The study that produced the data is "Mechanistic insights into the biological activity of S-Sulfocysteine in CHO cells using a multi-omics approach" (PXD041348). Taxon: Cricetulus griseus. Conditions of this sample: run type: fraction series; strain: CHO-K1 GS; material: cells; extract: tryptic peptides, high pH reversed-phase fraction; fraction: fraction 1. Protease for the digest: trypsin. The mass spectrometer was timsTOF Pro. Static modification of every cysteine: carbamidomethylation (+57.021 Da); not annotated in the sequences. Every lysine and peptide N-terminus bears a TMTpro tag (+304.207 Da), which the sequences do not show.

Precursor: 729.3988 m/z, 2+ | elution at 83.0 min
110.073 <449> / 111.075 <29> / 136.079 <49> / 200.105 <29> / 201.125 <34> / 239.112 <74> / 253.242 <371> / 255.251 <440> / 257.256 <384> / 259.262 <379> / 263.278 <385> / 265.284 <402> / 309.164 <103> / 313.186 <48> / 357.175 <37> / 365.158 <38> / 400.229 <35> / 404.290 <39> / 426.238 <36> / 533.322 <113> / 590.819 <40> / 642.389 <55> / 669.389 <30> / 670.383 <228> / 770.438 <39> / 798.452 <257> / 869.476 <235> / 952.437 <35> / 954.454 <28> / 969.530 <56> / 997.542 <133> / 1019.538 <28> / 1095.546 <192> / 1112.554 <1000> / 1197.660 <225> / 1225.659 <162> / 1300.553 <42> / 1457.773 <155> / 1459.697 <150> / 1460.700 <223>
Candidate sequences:
#1 VEHQAQDILT	99%
Formula: C57[13C]7H105N15[15N]2O21
Calculated monoisotopic mass: 1456.7846 Da
Share of listed intensity explained: 47%
Order not fixed by the main ion series: L9-T10
What each peak is:
110.073 <449> imm H / 111.075 <29> imm H M+1 / 136.079 <49> unknown / 200.105 <29> internal-QA / 201.125 <34> unknown / 239.112 <74> unknown / 253.242 <371> unknown / 255.251 <440> unknown / 257.256 <384> unknown / 259.262 <379> unknown / 263.278 <385> unknown / 265.284 <402> unknown / 309.164 <103> unknown / 313.186 <48> unknown / 357.175 <37> internal-QDI / 365.158 <38> unknown / 400.229 <35> unknown / 404.290 <39> b1+ / 426.238 <36> b5-H2O++ / 533.322 <113> b2+ / 590.819 <40> unknown / 642.389 <55> a3+ / 669.389 <30> unknown / 670.383 <228> b3+ / 770.438 <39> unknown / 798.452 <257> b4+ / 869.476 <235> b5+ / 952.437 <35> unknown / 954.454 <28> unknown / 969.530 <56> unknown / 997.542 <133> b6+ / 1019.538 <28> unknown / 1095.546 <192> b7-NH3+ / 1112.554 <1000> b7+ / 1197.660 <225> a8+ / 1225.659 <162> b8+ / 1300.553 <42> unknown / 1457.773 <155> unknown / 1459.697 <150> unknown / 1460.700 <223> unknown